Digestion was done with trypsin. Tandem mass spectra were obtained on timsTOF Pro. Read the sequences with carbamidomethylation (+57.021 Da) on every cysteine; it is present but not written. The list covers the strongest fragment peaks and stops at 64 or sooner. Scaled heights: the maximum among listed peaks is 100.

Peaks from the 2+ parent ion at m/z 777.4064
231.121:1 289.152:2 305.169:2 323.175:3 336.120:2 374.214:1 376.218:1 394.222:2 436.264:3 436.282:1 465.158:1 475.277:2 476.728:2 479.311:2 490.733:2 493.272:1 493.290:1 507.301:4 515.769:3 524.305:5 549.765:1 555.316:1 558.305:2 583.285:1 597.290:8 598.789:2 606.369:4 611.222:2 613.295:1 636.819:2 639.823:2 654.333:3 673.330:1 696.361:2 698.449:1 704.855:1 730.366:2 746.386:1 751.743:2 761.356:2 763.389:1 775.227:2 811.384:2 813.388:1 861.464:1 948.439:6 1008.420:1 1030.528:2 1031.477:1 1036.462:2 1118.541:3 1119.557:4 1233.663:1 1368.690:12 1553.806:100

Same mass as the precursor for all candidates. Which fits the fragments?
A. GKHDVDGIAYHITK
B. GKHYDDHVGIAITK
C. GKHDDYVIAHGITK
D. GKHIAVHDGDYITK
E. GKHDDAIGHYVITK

GKHIAVHDGDYITK, labeled D.

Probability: 99%
Peak annotations: 305.169 is b3-H2O, 336.120 is internal GDY, 436.264 is b4, 507.301 is b5, 524.305 is y4, 597.290 is b11²⁺, 606.369 is b6, 696.361 is y6, 811.384 is y7, 948.439 is y8, 1118.541 is y10, 1368.690 is y12, 1553.806 is precursor